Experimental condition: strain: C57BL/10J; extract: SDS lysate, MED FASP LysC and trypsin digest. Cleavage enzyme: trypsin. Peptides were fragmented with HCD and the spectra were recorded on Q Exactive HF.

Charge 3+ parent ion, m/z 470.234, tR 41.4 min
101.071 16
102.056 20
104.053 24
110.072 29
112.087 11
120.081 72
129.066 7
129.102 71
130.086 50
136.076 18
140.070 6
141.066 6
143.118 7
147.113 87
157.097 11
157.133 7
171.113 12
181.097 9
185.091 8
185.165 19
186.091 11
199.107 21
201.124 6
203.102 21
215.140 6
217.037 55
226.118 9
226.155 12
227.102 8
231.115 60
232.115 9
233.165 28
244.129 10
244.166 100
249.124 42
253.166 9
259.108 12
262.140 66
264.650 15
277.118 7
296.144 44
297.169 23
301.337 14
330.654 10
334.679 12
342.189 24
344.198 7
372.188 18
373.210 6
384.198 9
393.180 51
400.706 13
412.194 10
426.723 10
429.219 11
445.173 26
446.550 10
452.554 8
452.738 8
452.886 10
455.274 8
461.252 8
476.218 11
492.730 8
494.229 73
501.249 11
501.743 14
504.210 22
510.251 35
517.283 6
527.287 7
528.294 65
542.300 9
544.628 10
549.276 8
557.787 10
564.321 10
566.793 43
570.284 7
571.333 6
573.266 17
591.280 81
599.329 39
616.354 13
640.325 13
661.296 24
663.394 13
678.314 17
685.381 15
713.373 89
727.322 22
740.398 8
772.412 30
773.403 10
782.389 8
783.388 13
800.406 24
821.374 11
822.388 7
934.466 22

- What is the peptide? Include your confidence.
  EFLRANSPTMDK
Chance of being right: 99%

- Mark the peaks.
  102.06 a1 | 104.05 imm M | 112.09 imm R-NH3 | 120.08 imm F | 129.10 y1-H2O | 130.09 y1-NH3 | 147.11 y1 | 157.10 SP-CO internal | 171.11 PT-CO internal | 181.10 PT-H2O internal | 185.09 SP internal | 199.11 PT internal | 244.13 y2-H2O | 249.12 a2 | 259.11 b2-H2O | 262.14 y2 | 264.65 b4-H2O++ | 277.12 b2 | 296.14 y5++ | 330.65 y6-H2O++ | 342.19 RAN internal | 372.19 b3-H2O | 393.18 y3 | 400.71 b7-H2O++ | 429.22 RANS internal | 445.17 PTMD internal | 455.27 LRAN internal | 476.22 y4-H2O | 494.23 y4 | 501.25 y9-H2O++ | 510.25 y9++ | 528.29 b4-H2O | 557.79 y10-H2O++ | 566.79 y10++ | 573.27 y5-H2O | 591.28 y5 | 599.33 b5-H2O | 640.33 y11++ | 678.31 y6 | 713.37 b6-H2O | 800.41 b7-H2O